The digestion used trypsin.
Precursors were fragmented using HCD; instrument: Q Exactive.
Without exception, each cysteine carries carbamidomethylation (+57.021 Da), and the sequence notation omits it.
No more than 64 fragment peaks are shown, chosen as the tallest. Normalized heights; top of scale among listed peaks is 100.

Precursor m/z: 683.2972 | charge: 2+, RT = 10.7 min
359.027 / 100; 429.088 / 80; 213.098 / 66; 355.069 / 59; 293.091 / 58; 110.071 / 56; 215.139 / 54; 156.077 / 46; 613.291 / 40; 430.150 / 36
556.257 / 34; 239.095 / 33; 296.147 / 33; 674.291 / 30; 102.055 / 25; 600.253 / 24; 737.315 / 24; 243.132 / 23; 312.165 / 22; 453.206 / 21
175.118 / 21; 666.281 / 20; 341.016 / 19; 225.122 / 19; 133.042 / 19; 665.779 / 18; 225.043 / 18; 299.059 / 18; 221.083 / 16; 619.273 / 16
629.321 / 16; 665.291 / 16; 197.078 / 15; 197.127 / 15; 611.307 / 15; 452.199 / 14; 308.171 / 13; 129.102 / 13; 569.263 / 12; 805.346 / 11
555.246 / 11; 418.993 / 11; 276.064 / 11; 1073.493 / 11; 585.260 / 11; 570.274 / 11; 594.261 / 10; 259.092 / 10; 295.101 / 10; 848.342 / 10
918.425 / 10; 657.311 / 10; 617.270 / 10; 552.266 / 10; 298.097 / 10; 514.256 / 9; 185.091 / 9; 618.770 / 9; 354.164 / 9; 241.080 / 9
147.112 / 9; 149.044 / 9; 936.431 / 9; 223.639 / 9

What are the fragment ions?
293.091 is y2, 430.150 is y3, 600.253 is y5, 737.315 is y6, 618.770 is y10²⁺, 243.132 is b2, 936.431 is b8, 1073.493 is b9, 617.270 is b10²⁺, 276.064 is y2-NH3, 848.342 is y7-NH3, 225.122 is b2-H2O, 354.164 is b3-H2O, 805.346 is b7-H2O, 918.425 is b8-H2O, 102.055 is a1, 215.139 is a2, 674.291 is precursor-H2O²⁺, 308.171 is int HGI, 110.071 is H immonium, 133.042 is C(cam) immonium

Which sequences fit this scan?
ELEEQHGIHCN
Match confidence: 0.99

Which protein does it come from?
Transaldolase (TALDO1, P37837), residues 155 to 165.

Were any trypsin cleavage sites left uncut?
There are none.